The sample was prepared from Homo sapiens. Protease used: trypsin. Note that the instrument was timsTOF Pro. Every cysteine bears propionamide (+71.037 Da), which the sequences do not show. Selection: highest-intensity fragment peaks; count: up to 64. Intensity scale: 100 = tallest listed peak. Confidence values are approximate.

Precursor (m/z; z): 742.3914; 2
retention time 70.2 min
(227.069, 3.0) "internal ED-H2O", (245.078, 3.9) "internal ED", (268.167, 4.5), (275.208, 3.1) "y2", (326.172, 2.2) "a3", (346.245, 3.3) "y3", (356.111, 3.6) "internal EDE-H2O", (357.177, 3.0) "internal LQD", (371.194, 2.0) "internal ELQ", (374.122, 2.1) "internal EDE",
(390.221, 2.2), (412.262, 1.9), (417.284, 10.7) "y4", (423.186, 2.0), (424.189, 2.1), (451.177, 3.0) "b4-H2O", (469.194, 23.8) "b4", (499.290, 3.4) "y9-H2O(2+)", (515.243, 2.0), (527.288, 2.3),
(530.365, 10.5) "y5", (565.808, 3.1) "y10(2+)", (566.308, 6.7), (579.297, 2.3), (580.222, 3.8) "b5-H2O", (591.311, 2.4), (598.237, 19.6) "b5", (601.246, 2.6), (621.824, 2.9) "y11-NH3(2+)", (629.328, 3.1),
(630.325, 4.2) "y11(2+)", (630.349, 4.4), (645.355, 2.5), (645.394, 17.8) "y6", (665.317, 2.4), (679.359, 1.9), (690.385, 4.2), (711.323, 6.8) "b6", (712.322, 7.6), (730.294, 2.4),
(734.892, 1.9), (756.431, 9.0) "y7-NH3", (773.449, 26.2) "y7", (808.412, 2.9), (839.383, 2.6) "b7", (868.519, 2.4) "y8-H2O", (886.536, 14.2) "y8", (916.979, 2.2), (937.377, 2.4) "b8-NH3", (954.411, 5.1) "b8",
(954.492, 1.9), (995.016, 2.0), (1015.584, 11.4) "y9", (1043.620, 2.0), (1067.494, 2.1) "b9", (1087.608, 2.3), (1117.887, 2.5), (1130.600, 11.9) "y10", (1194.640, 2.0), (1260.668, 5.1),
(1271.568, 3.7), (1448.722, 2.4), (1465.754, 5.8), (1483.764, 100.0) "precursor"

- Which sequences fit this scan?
  (pyro)-QLEDELQDLAAKK
Probability correct: 0.99

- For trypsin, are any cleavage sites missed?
  Cleavage did not occur after K12; the total is 1.

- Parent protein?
  Serine/threonine-protein kinase MRCK beta (CDC42BPB, Q9Y5S2), residues 796 to 808.

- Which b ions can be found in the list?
  b4, b5, b6, b7, b8 and b9.